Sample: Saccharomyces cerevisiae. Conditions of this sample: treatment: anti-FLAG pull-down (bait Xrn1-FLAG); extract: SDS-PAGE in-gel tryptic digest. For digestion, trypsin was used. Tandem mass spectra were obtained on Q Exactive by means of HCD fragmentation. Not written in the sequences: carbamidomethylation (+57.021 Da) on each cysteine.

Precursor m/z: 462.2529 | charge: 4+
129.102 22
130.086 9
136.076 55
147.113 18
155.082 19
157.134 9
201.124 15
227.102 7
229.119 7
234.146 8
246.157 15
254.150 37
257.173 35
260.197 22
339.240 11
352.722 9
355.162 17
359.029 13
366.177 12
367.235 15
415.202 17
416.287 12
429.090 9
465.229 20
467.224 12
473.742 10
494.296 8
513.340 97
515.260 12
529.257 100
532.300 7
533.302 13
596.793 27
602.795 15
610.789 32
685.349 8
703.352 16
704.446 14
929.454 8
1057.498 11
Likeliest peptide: VEHVTHPEQYIPGVLK
Estimated probability: 0.99
Modifications: none
Chemical formula: C85H132N22O24
Cleavages seen: 10 of 15
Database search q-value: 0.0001
Source protein: Nucleolar GTP-binding protein 2 (NOG2, P53742)
Location: 390-405
Fragment ions: 129.102 = y1-H2O+ | 130.086 = y1-NH3+ | 136.076 = Y immonium | 147.113 = y1+ | 155.082 = PG internal | 201.124 = a2+ | 227.102 = PE internal | 229.119 = b2+ | 254.150 = PGV internal | 257.173 = y5++ | 260.197 = y2+ | 355.162 = PEQ internal | 366.177 = b3+ | 367.235 = IPGV internal | 416.287 = y4+ | 465.229 = b8++ | 467.224 = EHVT internal | 513.340 = y5+ | 529.257 = b9++ | 610.789 = b10++ | 685.349 = b6-H2O+ | 703.352 = b6+ | 929.454 = b8+ | 1057.498 = b9+